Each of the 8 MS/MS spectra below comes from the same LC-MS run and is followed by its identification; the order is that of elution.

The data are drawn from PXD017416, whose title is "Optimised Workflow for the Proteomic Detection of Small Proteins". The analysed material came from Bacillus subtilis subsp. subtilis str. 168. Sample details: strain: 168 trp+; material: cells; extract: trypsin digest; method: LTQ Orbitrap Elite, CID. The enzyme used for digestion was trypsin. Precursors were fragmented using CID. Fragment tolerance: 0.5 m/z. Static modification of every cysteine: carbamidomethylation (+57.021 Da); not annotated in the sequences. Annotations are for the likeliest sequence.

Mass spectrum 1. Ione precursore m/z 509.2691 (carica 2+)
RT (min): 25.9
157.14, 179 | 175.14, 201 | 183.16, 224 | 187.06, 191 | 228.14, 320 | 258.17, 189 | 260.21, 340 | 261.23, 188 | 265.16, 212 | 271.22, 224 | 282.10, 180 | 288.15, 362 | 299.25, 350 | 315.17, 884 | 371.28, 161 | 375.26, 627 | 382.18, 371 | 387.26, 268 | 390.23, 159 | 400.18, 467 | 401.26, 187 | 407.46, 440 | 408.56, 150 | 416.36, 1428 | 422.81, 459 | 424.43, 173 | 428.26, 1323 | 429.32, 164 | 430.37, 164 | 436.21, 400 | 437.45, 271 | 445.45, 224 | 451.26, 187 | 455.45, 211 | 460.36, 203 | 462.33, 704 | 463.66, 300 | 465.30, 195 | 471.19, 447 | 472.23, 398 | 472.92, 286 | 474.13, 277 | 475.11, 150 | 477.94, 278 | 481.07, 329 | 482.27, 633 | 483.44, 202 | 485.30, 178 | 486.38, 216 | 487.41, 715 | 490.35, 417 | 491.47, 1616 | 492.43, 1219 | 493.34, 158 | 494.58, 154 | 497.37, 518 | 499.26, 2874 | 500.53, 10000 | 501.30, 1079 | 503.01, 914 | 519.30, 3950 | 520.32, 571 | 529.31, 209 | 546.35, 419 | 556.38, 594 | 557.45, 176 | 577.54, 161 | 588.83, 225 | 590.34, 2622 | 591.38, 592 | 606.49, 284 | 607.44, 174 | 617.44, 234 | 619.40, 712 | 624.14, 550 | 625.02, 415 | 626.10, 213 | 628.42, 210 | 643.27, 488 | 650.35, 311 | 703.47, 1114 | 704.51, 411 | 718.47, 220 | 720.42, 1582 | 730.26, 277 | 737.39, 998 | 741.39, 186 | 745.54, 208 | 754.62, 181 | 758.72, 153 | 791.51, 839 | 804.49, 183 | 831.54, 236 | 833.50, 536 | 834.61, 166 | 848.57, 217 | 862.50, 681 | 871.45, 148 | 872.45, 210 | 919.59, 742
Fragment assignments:
ion	m/z
y1 +R	175.14
y2 +I	288.15
y3 +S	375.26
y4 +S	462.33
y5 +G	519.30
y6 +A	590.34
y7 +I	703.47
y8 +Q	831.54
y8(2+)	416.36
b3 +GEQ	315.17
b4 +I	428.26
b5 +A	499.26
b6 +G	556.38
b7 +S	643.27
y2-NH3	271.22
b5-NH3	482.27
a4	400.18
precursor-H2O(2+)	500.53
b4 iso1	429.32
b5-NH3 iso1	483.44
y5 iso1	520.32
b6 iso1	557.45
y6 iso1	591.38
y7 iso1	704.51
Potential peptides: {"GEQIAGSSIR": "99%"}
Calculated mass: 1016.5251 Da; Mass error: -1.4 ppm; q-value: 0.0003; From protein: Putative cysteine desulfurase IscS 2 (iscS2, O34874); Precursor neutral mass: 1016.524 Da; Residues whose order the peaks leave open: G1-E2

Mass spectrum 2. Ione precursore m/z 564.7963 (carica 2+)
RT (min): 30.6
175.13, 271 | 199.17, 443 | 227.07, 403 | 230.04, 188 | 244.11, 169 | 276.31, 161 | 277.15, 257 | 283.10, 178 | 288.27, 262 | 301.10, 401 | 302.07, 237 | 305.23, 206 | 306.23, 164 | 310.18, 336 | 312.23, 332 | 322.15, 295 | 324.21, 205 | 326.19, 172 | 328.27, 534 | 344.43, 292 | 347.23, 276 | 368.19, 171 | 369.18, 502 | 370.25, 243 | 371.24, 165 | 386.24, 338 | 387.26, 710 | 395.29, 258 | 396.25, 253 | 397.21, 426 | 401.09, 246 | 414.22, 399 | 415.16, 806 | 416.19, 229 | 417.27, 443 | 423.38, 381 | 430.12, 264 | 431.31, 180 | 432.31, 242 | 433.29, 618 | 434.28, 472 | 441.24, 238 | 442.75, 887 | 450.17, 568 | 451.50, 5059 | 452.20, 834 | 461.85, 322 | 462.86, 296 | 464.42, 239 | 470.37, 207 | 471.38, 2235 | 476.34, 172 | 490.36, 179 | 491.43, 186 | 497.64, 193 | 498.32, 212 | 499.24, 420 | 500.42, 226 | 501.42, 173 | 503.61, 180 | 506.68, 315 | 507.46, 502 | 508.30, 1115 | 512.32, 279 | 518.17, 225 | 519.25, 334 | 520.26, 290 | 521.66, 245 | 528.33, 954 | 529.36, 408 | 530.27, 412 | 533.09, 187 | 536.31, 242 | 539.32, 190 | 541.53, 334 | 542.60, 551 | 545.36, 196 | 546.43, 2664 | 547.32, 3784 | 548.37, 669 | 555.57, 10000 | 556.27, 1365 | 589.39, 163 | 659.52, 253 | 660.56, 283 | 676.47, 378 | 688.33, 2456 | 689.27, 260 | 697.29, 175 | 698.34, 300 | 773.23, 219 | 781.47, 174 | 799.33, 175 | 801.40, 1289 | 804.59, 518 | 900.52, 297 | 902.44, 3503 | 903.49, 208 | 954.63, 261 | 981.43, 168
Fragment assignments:
ion	m/z
y1 +R	175.13
y2 +H	312.23
y4 +SE	528.33
y5 +C	688.33
y6 +I	801.40
y7 +T	902.44
y7(2+)	451.50
y8(2+) +L	508.30
b3 +ILT	328.27
b8	954.63
y7-H2O(2+)	442.75
b3-H2O	310.18
a2	199.17
precursor-H2O(2+)	555.57
y4 iso1	529.36
y5 iso1	689.27
y7 iso1	903.49
Potential peptides: {"ILTICSEHR": "99%"}
Calculated mass: 1127.5757 Da; Mass error: +2.1 ppm; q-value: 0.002; From protein: Glycolate oxidase subunit GlcD (glcD, P94535); Precursor neutral mass: 1127.578 Da; Residues whose order the peaks leave open: S6-E7

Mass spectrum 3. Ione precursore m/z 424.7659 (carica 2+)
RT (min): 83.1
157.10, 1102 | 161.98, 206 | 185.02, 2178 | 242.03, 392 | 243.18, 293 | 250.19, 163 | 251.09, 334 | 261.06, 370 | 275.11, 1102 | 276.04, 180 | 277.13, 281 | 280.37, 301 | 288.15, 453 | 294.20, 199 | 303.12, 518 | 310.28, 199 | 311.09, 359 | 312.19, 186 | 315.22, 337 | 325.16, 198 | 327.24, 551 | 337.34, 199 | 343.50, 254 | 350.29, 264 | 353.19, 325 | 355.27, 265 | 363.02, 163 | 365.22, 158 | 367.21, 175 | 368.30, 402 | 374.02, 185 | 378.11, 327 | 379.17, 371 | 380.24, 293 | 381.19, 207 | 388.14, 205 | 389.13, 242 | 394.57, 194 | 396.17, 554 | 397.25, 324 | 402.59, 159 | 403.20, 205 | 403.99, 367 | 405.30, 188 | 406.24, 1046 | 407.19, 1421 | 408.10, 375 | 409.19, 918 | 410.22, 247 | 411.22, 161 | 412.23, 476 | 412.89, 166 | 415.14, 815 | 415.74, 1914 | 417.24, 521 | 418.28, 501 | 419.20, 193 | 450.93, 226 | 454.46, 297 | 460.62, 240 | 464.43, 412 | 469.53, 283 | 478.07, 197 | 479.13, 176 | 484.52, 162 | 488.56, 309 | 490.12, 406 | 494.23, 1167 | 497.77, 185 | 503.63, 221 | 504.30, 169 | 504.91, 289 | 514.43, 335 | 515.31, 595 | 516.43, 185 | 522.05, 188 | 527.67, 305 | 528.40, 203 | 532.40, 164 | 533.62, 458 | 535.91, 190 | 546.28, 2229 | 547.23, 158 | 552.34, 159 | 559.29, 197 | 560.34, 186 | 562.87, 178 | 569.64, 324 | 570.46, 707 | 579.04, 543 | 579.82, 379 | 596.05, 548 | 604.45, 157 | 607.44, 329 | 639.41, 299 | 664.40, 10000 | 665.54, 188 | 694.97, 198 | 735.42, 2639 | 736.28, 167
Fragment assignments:
ion	m/z
y3 +IFK	407.19
y4 +S	494.23
y6 +GI	664.40
y7 +A	735.42
b2 +IA	185.02
b3 +G	242.03
b4 +I	355.27
y2-NH3	277.13
a2	157.10
precursor-H2O(2+)	415.74
y3 iso1	408.10
y6 iso1	665.54
y7 iso1	736.28
Potential peptides: {"IAGISIFK": "99%"}
Calculated mass: 847.5167 Da; Mass error: +0.6 ppm; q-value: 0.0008; From protein: Proton/sodium-glutamate symport protein (gltT, O07605); Precursor neutral mass: 847.517 Da; Residues whose order the peaks leave open: I6-K8

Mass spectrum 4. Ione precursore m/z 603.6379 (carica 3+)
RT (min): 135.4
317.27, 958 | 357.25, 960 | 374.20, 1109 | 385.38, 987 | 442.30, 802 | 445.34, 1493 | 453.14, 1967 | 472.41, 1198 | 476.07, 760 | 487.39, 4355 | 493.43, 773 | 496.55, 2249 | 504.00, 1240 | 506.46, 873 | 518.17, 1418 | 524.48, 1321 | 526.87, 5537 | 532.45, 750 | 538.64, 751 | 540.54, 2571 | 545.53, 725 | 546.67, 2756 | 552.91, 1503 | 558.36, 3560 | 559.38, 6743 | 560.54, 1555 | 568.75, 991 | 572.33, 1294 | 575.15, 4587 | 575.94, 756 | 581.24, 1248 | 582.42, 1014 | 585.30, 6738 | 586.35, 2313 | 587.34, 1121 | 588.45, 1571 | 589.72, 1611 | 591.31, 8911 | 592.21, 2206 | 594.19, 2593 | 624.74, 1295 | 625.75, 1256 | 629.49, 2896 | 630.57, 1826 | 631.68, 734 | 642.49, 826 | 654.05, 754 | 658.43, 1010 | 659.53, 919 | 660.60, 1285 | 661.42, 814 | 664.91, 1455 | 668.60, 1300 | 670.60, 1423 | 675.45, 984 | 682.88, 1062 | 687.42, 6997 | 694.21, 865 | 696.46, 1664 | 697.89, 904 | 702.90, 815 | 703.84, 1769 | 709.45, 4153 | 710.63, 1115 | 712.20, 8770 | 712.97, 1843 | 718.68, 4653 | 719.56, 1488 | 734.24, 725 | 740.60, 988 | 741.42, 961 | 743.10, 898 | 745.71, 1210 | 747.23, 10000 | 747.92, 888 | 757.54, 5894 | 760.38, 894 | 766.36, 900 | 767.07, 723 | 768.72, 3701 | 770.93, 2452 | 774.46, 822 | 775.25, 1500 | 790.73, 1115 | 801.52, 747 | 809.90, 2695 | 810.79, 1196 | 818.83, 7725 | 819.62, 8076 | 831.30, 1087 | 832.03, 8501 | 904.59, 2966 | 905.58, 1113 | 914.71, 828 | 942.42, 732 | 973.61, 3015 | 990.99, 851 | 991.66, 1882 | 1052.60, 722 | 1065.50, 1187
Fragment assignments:
ion	m/z
y3 +NIK	374.20
y4 +A	445.34
y5 +N	559.38
y6 +Q	687.42
y7 +M	818.83
y9 +FS	1052.60
y9(2+)	526.87
y13(2+)	743.10
b4	472.41
b6 +DA	658.43
b7 +V	757.54
b8 +F	904.59
b9 +S	991.66
b9(2+)	496.55
b13(2+)	718.68
b15(2+) +NI	832.03
y7-NH3	801.52
b9-H2O(2+)	487.39
b13-H2O(2+)	709.45
y5 iso1	560.54
Potential peptides: {"NPLFDAVFSMQNANIK": "99%"}
Calculated mass: 1807.8927 Da; Mass error: -0.5 ppm; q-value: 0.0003; From protein: Surfactin synthase subunit 1 (srfAA, P27206); Precursor neutral mass: 1807.892 Da; Residues whose order the peaks leave open: N1-L3, D5-A6, N14-I15

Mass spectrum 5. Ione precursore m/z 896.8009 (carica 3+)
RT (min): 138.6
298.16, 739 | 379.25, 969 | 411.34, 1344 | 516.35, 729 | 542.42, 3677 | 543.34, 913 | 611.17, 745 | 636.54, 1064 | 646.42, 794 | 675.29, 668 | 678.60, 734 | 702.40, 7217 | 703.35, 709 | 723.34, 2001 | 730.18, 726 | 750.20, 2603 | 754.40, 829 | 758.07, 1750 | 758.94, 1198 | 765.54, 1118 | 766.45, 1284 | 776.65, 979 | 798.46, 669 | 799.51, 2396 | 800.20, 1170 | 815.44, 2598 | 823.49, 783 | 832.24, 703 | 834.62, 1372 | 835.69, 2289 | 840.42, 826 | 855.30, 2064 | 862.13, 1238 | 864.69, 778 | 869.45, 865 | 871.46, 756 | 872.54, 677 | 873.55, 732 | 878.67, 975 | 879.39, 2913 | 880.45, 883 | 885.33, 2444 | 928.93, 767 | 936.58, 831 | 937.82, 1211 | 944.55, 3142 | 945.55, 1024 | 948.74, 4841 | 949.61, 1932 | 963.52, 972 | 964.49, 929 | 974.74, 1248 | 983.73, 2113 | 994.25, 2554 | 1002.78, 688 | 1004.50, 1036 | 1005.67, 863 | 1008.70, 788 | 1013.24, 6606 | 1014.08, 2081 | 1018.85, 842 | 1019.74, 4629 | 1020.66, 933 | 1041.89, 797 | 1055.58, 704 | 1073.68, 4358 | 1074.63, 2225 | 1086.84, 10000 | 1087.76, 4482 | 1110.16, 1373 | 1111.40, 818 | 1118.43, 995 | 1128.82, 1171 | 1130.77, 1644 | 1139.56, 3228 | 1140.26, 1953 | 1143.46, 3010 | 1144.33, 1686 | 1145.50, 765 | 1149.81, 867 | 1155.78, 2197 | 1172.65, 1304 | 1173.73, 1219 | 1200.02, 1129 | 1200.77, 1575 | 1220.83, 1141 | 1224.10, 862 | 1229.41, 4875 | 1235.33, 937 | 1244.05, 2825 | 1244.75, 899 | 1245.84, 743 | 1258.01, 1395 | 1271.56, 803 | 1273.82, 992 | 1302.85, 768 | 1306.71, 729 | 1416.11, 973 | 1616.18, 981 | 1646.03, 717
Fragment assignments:
ion	m/z
y3 +FGR	379.25
y4 +Y	542.42
y5 +C	702.40
y6 +L	815.44
y7 +E	944.55
y8 +E	1073.68
y9 +V	1172.65
y10 +T	1273.82
y14(2+)	835.69
y17(2+) +PQA	983.73
y20(2+) +PQS	1139.56
b4	411.34
b6 +PQ	636.54
b9 +SPQ	948.74
b10 +A	1019.74
b12 +PE	1245.84
b13 +G	1302.85
b16 +LTV	1616.18
b18(2+) +EE	937.82
b19(2+) +L	994.25
b21(2+) +CY	1155.78
b22(2+) +F	1229.41
b23(2+) +G	1258.01
y6-NH3	798.46
y8-H2O	1055.58
y17-H2O(2+)	974.74
y20-H2O(2+)	1130.77
b10-NH3	1002.78
b15-H2O(2+)	750.20
y4 iso1	543.34
y5 iso1	703.35
y7 iso1	945.55
b9 iso1	949.61
b10 iso1	1020.66
y8 iso1	1074.63
y9 iso1	1173.73
Potential peptides: {"LAILPQSPQAPEGLTVEELCYFGR": "90%"}
Calculated mass: 2687.3629 Da; Mass error: +6.7 ppm; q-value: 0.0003; From protein: Fe(3+)-citrate import ATP-binding protein YfmF (yfmF, O34510); Precursor neutral mass: 2687.381 Da; Residues whose order the peaks leave open: L1-L4, P5-Q6, P8-Q9, P11-E12

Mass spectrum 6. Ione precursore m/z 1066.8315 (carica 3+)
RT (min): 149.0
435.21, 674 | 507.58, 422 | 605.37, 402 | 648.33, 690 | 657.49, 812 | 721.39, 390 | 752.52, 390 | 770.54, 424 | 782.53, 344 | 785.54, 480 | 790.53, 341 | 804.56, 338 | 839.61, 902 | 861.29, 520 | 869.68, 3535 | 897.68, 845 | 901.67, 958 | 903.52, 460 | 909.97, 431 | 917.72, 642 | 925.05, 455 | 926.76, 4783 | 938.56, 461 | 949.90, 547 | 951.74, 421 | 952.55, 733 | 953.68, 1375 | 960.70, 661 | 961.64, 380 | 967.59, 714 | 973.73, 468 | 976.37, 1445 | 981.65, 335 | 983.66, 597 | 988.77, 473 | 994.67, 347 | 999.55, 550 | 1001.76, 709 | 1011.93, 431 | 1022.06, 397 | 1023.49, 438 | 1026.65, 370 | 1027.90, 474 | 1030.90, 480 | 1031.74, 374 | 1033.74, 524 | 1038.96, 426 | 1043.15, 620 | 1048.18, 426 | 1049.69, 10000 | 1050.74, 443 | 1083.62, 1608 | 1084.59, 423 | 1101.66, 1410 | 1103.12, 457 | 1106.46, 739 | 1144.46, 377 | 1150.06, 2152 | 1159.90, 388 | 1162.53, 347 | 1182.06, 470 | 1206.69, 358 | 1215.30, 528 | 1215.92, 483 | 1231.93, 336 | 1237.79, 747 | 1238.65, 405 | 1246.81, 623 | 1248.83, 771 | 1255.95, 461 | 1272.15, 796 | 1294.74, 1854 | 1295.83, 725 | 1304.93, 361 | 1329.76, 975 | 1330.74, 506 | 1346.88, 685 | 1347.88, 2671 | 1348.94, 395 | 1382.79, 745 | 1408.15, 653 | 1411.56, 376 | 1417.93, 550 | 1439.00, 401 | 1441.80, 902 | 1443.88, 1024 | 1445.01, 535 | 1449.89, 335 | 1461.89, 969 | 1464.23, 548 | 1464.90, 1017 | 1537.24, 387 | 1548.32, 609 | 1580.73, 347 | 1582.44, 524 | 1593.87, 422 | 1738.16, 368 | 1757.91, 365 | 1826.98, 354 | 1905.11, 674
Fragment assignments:
ion	m/z
y6	782.53
y7 +D	897.68
y8 +E	1026.65
y10 +PN	1237.79
y11 +G	1294.74
y12 +F	1441.80
y15(2+) +PAQ	869.68
y16(2+) +N	926.76
y17(2+) +V	976.37
y18(2+) +F	1049.69
y21(2+) +MSI	1215.30
b6	657.49
b7 +I	770.54
b8 +M	901.67
b9 +S	988.77
b10 +I	1101.66
b11 +F	1248.83
b12 +V	1347.88
b13 +N	1461.89
b17	1905.11
b18(2+) +G	981.65
b25(2+)	1382.79
b7-H2O	752.52
b10-H2O	1083.62
b12-H2O	1329.76
b13-H2O	1443.88
b10-H2O iso1	1084.59
y10 iso1	1238.65
y11 iso1	1295.83
b12-H2O iso1	1330.74
b12 iso1	1348.94
b13-H2O iso1	1445.01
Potential peptides: {"QENDAVIMSIFVNPAQFGPNEDFEAYPR": "99%"}
Calculated mass: 3197.4764 Da; Mass error: -1.2 ppm; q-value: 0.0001; From protein: Pantothenate synthetase (panC, P52998); Precursor neutral mass: 3197.473 Da; Residues whose order the peaks leave open: Q1-V6, P14-Q16, P19-N20, F23-A25, Y26-R28

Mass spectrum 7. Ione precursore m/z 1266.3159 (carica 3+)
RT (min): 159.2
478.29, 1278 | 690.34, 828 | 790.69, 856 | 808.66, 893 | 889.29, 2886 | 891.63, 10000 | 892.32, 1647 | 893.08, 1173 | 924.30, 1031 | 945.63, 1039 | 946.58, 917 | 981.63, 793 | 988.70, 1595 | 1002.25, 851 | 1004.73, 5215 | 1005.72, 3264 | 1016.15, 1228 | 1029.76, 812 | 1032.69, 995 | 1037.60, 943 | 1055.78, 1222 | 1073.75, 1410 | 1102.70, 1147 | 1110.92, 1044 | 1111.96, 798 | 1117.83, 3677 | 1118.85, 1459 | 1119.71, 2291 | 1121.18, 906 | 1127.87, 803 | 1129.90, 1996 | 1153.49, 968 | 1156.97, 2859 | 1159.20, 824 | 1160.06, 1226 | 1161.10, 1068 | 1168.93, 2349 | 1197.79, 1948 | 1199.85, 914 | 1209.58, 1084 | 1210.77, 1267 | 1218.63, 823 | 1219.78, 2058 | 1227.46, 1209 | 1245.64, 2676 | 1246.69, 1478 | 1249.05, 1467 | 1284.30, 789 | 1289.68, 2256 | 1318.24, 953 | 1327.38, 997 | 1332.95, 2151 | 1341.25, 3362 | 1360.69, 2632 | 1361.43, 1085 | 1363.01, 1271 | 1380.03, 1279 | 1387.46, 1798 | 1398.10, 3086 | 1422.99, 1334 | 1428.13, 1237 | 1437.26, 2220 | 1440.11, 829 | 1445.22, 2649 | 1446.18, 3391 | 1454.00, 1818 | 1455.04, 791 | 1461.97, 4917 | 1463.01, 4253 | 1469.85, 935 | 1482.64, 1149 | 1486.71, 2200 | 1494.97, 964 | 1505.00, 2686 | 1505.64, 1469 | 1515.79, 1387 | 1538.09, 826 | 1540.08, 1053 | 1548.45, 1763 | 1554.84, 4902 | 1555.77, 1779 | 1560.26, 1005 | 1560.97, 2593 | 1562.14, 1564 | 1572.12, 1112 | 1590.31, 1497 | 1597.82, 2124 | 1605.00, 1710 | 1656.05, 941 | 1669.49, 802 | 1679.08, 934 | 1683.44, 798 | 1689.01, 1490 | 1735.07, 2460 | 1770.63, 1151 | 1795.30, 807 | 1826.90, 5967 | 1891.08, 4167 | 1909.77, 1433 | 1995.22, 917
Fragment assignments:
ion	m/z
y8	790.69
y9 +T	891.63
y10 +I	1004.73
y11 +I	1117.83
y14 +TNE	1461.97
y15 +V	1560.97
y16 +Q	1689.01
y19(2+) +ISN	1002.25
y21(2+) +HT	1121.18
y22(2+) +A	1156.97
y27(2+)	1440.11
b6	690.34
b9 +NDL	1032.69
b18	1995.22
b21(2+) +NQV	1168.93
b26(2+)	1454.00
y18(2+) or b17-H2O(2+)	945.63
y10 iso1	1005.72
y11 iso1	1118.85
y14 iso1	1463.01
y15 iso1	1562.14
Potential peptides: {"DSQMEVNDLLQLVAHTISNQVTNEIITSTGGDLLK": "99%"}
Calculated mass: 3795.9200 Da; Mass error: +1.5 ppm; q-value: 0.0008; From protein: Uncharacterized protein YmcA (ymcA, O31779); Precursor neutral mass: 3795.926 Da; Residues whose order the peaks leave open: D1-V6, N7-D8, L10-V13, H15-T16, I17-S18, T22-E24, S28-K35

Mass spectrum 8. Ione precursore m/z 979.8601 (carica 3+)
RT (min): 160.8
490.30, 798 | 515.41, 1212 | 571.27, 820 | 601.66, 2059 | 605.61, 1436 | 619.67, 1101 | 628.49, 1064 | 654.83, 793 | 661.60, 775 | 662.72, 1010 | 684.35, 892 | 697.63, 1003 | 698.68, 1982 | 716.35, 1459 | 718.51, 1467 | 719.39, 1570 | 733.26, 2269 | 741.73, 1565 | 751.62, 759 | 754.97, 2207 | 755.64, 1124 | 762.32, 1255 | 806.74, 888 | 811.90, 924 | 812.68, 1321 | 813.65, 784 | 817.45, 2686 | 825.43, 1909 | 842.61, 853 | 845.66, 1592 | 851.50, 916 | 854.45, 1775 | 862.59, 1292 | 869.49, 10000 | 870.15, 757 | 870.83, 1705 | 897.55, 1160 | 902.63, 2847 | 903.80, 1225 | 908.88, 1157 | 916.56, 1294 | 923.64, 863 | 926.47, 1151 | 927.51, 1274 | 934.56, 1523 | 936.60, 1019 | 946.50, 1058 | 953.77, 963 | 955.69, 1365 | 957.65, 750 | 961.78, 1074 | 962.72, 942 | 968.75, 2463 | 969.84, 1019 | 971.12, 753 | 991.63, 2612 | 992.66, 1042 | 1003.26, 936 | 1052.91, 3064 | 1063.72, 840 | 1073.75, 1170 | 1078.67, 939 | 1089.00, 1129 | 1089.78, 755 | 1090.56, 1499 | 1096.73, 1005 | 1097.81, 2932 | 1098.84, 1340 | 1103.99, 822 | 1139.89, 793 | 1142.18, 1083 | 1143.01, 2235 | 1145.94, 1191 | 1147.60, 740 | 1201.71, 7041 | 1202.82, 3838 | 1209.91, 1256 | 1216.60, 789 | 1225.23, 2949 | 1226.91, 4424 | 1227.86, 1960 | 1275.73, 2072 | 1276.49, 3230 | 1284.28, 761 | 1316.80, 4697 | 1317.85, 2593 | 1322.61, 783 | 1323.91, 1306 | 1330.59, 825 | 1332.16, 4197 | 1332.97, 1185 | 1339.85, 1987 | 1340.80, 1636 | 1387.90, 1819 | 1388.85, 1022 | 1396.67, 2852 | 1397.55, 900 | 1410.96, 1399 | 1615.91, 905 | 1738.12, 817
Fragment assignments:
ion	m/z
y4	490.30
y8	934.56
y9 +G	991.63
y11 +PI	1201.71
y12 +D	1316.80
y15 +DLA	1615.91
b6	684.35
b7 +A	755.64
b8 +V	854.45
b10 +EL	1096.73
b11 +L	1209.91
b11(2+)	605.61
b15(2+)	811.90
b21(2+)	1103.99
b25(2+)	1332.16
b26(2+) +E	1396.67
y8-H2O	916.56
b10-H2O	1078.67
y9 iso1	992.66
y11 iso1	1202.82
y12 iso1	1317.85
Potential peptides: {"IRDIADAVELLIDLADPIGDSLETIEK": "99%"}
Calculated mass: 2936.5594 Da; Mass error: -0.3 ppm; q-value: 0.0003; From protein: Gamma-glutamyl phosphate reductase (proA, P39821); Precursor neutral mass: 2936.558 Da; Residues whose order the peaks leave open: I1-D6, E9-L10, D13-A15, P17-I18, D20-S21, L22-E23, T24-I25